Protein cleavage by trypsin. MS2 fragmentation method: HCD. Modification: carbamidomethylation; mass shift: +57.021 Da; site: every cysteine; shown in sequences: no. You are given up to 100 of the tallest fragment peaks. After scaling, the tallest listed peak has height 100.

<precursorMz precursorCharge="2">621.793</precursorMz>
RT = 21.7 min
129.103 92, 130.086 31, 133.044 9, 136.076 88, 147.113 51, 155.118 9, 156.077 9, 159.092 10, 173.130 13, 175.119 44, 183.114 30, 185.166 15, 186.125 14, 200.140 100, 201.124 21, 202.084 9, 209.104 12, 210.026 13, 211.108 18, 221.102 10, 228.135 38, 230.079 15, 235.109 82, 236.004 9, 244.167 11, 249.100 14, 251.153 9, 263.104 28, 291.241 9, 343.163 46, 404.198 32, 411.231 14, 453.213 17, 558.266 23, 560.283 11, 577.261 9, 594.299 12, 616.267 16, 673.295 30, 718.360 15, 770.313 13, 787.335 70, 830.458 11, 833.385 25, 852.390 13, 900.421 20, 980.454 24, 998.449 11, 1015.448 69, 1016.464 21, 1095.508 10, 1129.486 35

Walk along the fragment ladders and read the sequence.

Charge 2+ and m/z 621.793 put the neutral mass of the precursor at 1241.571 Da.

Beginning at water plus a proton (19.018), read the y ions from the C-terminus:
y1 175.119: +156.101 = R
y3 453.213: +278.094 = a gap consistent with D + Y, or F + M, or M + M(+15.99)
y4 616.267: +163.054 = Y
y5 673.295: +57.028 = G
y6 787.335: +114.040 = N
y7 900.421: +113.086 = L/I
y8 1015.448: +115.027 = D
y9 1129.486: +114.038 = N
From the final y ion to the full peptide (MH+): 113.09 = L/I

b ions in order from the N-terminus, measured from a proton (1.007):
b2 228.135: +227.128 = a gap consistent with A + R, or L/I + N, or Q + V
b3 343.163: +115.028 = D

Together the steps give LNDLNGY(278.094 Da)R, with each open stretch written as its mass. L is written for L/I.

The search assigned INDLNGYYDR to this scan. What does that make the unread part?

YD accounts for the 278.094 gap (calc. 278.090).
Peptide mass: 1241.568 Da (calculated).

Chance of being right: 99%
Annotation: {"Y immonium": 136.076, "y1": 175.119, "a2": 200.140, "ND-CO internal": 202.084, "b2-NH3": 211.108, "b2": 228.135, "ND internal": 230.079, "b3": 343.163, "y3": 453.213, "y4": 616.267, "y5": 673.295, "y6-NH3": 770.313, "y6": 787.335, "y7": 900.421, "y8": 1015.448, "y9": 1129.486}